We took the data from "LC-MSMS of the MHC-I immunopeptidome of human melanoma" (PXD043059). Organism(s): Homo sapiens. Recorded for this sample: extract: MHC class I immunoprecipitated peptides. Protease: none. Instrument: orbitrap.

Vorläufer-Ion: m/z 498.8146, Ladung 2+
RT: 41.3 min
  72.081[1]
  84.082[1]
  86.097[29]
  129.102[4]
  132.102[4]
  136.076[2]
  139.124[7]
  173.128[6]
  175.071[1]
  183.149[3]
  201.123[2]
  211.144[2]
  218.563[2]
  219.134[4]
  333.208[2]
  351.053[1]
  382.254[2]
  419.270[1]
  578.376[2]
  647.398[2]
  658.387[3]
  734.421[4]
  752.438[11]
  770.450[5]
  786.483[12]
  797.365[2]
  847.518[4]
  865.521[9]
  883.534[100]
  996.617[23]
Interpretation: IPKRPVSSI, 0.55 / LPKPRVSSL, 0.40
Another sequence also explains some of the peaks.
Neutral mass: 995.615 Da
Annotated peaks (top candidate):
132.102,y(1)
219.134,y(2)
658.387,y(6)
786.483,y(7)
883.534,y(8)
211.144,b(2)
865.521,b(8)
201.123,y(2)-18
847.518,b(8)-18
183.149,a(2)
996.617,parent
175.071,internal SS
382.254,internal PKR
578.376,internal PKRPV
72.081,imm V
84.082,imm K-17
86.097,imm L/I